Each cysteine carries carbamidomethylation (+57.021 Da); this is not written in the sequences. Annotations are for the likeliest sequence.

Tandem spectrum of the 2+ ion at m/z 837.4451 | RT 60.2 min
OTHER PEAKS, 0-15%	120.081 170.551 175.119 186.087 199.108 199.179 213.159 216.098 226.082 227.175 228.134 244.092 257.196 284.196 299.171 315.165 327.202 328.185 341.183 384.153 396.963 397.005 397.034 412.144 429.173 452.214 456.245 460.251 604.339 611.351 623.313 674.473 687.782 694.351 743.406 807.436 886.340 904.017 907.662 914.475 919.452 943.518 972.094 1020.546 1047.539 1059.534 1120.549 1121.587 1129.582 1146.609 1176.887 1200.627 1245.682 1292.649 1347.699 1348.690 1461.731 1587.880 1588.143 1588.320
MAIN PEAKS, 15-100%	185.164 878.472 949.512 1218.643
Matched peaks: y1 175.119 | a2 185.164 | internal PT 199.108 | b2 213.159 | internal NE-CO 216.098 | internal NE-H2O 226.082 | internal IN 228.134 | internal NE 244.092 | internal TAAA 315.165 | b3 327.202 | internal PTAA 341.183 | b4 456.245 | y4 460.251 | y5 623.313 | y6 694.351 | y7 807.436 | y8 878.472 | y9 949.512 | y10 1020.546 | y11 1121.587 | y12-H2O 1200.627 | y12 1218.643 | y13 1347.699 | y14 1461.731
Possible identities:
  VINEPTAAALAYGLDR, confident
Mods: none
Formula: C74H120N20O24
Calculated mass: 1672.8784 Da
Precursor mass error: -1.7 ppm
Explained intensity: 67%
Backbone bonds with an ion: 12 of 15
Taxon: Schistosoma mansoni
Observed mass: 1672.876 Da
Residues whose order the peaks leave open: V1-I2, G13-D15

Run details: Sampled organism(s): Schistosoma mansoni. Recorded for this sample: material: esophageal fragment of adult worm; time: adult, 45 days after mouse infection. Proteins were subjected to digestion with trypsin. Measured on Q Exactive HF.